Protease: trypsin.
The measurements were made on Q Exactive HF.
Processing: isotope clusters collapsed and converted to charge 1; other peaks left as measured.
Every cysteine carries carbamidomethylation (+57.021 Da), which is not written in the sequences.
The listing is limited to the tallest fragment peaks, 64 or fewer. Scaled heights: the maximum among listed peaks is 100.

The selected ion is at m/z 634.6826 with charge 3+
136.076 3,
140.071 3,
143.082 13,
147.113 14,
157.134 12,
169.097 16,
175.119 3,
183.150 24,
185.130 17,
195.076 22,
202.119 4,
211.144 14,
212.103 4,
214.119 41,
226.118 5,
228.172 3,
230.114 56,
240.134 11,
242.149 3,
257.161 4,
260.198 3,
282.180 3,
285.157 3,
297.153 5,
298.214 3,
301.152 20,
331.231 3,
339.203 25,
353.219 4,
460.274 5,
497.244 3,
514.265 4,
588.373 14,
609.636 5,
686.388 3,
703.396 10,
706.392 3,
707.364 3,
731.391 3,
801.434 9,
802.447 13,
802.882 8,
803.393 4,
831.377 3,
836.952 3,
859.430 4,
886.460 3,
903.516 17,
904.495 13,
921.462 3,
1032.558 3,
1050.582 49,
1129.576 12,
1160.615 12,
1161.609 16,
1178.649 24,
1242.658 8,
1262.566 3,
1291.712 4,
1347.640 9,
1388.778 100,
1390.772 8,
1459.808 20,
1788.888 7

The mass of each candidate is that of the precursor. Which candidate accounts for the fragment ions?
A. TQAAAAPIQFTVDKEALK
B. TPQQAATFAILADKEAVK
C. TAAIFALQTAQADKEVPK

A - TQAAAAPIQFTVDKEALK. In terms of matched b and y ions, the counts are 17 for A, 1 for B and 1 for C.

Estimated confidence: 99%
Peaks accounted for: internal AA = 143.08; y1 = 147.11; internal AL-CO = 157.13; internal AP = 169.10; internal PI-CO = 183.15; internal AL = 185.13; a2 = 202.12; internal PI = 211.14; b2-H2O = 212.10; internal AAA = 214.12; b2 = 230.11; internal AAP = 240.13; internal IQ = 242.15; y2 = 260.20; internal API = 282.18; internal AAAA = 285.16; b3 = 301.15; y3 = 331.23; internal PIQ = 339.20; internal AAPI = 353.22; y4 = 460.27; b6-NH3 = 497.24; b6 = 514.27; y5 = 588.37; y12-NH3^2 = 686.39; y6 = 703.40; b8-H2O = 706.39; b8-NH3 = 707.36; y15^2 = 801.43; y16^2 = 836.95; y8 = 903.52; y9-H2O = 1032.56; y9 = 1050.58; y10-H2O = 1160.62; y10-NH3 = 1161.61; y10 = 1178.65; y11 = 1291.71; y12 = 1388.78; y13 = 1459.81